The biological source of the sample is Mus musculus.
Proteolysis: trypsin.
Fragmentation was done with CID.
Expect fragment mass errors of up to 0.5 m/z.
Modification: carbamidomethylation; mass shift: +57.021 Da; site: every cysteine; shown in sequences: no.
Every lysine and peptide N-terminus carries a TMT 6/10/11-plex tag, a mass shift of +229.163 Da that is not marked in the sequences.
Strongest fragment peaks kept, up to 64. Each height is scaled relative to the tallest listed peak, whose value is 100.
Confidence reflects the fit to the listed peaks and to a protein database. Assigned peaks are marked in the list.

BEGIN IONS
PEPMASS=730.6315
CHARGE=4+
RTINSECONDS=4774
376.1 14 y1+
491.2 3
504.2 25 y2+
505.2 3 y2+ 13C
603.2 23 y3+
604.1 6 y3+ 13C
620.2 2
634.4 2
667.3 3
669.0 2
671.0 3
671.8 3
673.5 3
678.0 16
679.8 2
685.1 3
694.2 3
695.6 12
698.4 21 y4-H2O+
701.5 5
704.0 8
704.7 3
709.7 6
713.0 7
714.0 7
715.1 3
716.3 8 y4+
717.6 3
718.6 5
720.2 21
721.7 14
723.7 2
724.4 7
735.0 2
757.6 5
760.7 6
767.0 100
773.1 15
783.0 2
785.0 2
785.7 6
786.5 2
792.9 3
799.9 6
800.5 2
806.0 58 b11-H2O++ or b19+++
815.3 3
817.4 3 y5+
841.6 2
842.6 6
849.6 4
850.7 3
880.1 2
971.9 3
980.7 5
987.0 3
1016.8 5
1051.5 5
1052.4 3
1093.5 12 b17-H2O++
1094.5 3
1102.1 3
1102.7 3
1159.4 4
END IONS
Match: TGSTSSKEDDYESDAATIVQK, probability 99%
Modified residues: only the fixed ones
Theoretical neutral mass: 2918.4965 Da
Bond coverage: 5 of 20
Protein: E3 ubiquitin-protein ligase UBR4 (Ubr4, A2AN08)
Precursor neutral mass: 2918.497 Da
Order not fixed by the main ion series: T1-A16